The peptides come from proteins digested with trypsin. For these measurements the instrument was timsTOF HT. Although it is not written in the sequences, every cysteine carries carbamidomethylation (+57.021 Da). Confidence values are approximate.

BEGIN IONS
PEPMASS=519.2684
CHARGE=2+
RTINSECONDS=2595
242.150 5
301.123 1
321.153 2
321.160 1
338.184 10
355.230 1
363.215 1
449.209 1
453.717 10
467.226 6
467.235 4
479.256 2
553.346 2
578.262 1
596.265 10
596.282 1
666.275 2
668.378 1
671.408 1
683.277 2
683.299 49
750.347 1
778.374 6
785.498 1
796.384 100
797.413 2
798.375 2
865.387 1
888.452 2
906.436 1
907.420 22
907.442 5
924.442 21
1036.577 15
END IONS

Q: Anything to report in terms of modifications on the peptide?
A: None.

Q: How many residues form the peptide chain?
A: The peptide has 8 residues.

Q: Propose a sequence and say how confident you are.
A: IQLSEEYR - very high, 99%

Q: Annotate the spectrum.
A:
242.150 b2+
321.153 y2-NH3+
338.184 y2+
355.230 b3+
449.209 y3-H2O+
453.717 y7-H2O++
467.226 y3+
578.262 y4-H2O+
596.265 y4+
666.275 y5-NH3+
683.299 y5+
778.374 y6-H2O+
796.384 y6+
906.436 y7-H2O+
907.420 y7-NH3+
924.442 y7+

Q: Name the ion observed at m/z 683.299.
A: m/z 683.299 is due to y5+, that is, the last 5 residues (SEEYR), charge 1+.

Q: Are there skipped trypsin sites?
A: Zero.

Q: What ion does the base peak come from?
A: The m/z 796.384 peak is y6+, meaning the last 6 residues (LSEEYR), charge 1+.

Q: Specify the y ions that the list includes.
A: y2, y3, y4, y5, y6 and y7.